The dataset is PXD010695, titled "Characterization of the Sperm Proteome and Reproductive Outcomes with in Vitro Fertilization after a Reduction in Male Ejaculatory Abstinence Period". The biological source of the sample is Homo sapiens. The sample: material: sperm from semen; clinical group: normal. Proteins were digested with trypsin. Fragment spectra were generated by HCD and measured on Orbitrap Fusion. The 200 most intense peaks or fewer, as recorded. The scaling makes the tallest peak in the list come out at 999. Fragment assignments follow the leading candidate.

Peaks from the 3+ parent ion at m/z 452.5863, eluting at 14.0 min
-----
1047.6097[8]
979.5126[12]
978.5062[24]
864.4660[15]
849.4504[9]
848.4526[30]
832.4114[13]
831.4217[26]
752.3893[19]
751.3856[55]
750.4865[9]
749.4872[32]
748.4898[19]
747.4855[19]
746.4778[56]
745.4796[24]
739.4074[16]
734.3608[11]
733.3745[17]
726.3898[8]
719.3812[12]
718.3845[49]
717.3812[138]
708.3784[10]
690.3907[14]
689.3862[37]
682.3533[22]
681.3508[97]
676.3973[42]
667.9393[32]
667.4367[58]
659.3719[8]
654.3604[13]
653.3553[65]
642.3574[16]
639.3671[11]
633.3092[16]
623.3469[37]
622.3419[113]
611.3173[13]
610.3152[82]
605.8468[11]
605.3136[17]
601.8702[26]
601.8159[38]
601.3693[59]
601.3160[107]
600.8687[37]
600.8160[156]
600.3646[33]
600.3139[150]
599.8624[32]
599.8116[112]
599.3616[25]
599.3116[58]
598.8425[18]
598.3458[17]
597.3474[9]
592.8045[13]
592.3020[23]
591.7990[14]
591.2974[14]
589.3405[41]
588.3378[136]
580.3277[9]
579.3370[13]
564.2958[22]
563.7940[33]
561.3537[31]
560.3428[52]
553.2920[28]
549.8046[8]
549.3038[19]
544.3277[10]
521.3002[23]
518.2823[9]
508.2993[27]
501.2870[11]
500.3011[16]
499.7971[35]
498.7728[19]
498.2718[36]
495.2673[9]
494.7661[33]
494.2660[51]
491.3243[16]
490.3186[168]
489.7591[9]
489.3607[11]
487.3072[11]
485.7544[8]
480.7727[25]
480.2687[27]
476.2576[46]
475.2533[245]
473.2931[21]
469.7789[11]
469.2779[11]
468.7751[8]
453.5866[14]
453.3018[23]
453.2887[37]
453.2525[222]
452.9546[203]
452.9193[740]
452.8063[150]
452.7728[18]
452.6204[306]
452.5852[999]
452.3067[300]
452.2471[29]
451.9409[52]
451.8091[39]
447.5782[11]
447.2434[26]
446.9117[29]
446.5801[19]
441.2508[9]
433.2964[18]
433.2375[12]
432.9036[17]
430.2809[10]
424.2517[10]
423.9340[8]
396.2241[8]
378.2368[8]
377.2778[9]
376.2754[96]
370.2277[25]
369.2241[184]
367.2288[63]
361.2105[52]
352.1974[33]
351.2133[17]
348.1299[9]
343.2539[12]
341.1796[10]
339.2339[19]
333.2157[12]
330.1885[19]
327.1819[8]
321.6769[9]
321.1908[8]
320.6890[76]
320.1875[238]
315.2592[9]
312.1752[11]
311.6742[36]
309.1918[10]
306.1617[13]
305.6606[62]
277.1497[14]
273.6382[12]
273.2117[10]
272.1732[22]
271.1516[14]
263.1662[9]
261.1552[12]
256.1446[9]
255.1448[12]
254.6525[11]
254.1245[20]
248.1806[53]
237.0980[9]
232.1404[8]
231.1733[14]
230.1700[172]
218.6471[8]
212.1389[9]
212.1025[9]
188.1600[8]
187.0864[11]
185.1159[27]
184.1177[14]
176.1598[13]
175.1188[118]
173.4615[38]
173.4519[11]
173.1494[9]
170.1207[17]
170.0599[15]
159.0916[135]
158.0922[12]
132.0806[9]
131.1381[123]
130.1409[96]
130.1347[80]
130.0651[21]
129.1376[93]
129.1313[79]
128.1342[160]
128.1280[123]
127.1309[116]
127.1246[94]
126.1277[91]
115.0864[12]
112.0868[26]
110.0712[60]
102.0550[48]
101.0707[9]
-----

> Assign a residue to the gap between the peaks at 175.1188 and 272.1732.
A difference of 97.0544 is observed; it matches proline (P), residue mass 97.0528.

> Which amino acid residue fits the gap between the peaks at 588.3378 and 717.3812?
That is a gap of 129.0434, so it matches glutamate (E) (residue mass 129.0426).

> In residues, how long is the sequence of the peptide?
Residues: 9.

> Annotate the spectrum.
175.1188 [y1], 272.1732 [y2], 369.2241 [y3], 185.1159 [y3++], 263.1662 [y4++], 639.3671 [y5], 320.1875 [y5++], 441.2508 [y7++], 498.2718 [y8++], 361.2105 [b1], 475.2533 [b2], 588.3378 [b3], 717.3812 [b4], 831.4217 [b5], 494.2660 [b6++], 158.0922 [y1-NH3], 255.1448 [y2-NH3], 351.2133 [y3-H2O], 352.1974 [y3-NH3], 508.2993 [y4-NH3], 254.6525 [y4-NH3++], 622.3419 [y5-NH3], 311.6742 [y5-NH3++], 751.3856 [y6-NH3], 864.4660 [y7-NH3], 978.5062 [y8-NH3], 489.7591 [y8-NH3++], 485.7544 [b6-NH3++], 333.2157 [a1], 560.3428 [a3], 689.3862 [a4], 446.5801 [parent-H2O+++], 446.9117 [parent-NH3+++], 452.5852 [parent+++], 102.0550 [Imm-E], 112.0868 [Imm-R-NH3], 230.1700 [whole tag], 126.1277 [reporter], 127.1246 [reporter], 127.1309 [reporter], 128.1280 [reporter], 128.1342 [reporter], 129.1313 [reporter], 129.1376 [reporter], 130.1347 [reporter], 130.1409 [reporter], 131.1381 [reporter], 231.1733 [whole tag 13C], 312.1752 [y5-NH3++ 13C], 320.6890 [y5++ 13C], 321.1908 [y5++ 13C2], 370.2277 [y3 13C], 447.2434 [parent-NH3+++ 13C], 447.5782 [parent-NH3+++ 13C2], 476.2576 [b2 13C], 494.7661 [b6++ 13C], 495.2673 [b6++ 13C2], 498.7728 [y8++ 13C], 589.3405 [b3 13C], 623.3469 [y5-NH3 13C], 690.3907 [a4 13C], 718.3845 [b4 13C], 719.3812 [b4 13C2], 752.3893 [y6-NH3 13C], 979.5126 [y8-NH3 13C]

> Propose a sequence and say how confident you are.
(tmt)-MNLENRPPR
Confidence: near certain, 99%
Not ruled out: none

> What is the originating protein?
OTU domain-containing protein 6A (OTUD6A, Q7L8S5), residues 82 to 90.

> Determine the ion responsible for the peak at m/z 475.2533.
The peak at m/z 475.2533 is the ion b2, which here means the first 2 residues (MN), charge 1+.